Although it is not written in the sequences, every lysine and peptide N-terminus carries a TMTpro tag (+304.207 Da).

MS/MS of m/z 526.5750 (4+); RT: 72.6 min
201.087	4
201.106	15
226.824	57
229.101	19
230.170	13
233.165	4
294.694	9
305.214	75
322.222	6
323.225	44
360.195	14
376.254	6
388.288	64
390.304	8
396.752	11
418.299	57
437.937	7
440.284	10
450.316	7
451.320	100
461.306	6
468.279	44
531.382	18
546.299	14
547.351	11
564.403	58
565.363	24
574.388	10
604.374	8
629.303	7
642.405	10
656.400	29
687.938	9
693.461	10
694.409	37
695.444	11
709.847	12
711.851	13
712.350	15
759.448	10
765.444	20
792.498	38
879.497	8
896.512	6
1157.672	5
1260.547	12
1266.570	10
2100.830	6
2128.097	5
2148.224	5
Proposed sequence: IFEANKPMLK
Match probability: 0.99
Close rivals: none in contention
Precursor error: -1.6 ppm | Matched intensity: 52% | Bond coverage: 9 of 9
Fragment matches: 451.320 -> y1, 564.403 -> y2, 695.444 -> y3, 792.498 -> y4, 396.752 -> y4^2, 418.299 -> b1, 565.363 -> b2, 694.409 -> b3, 765.444 -> b4, 879.497 -> b5, 656.400 -> b6^2, 547.351 -> b2-H2O, 390.304 -> a1, 201.087 -> int. EA, 201.106 -> int. PM-CO, 229.101 -> int. PM, 305.214 -> cleaved tag

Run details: Digestion was done with trypsin. Analysis was carried out on Orbitrap Fusion Lumos.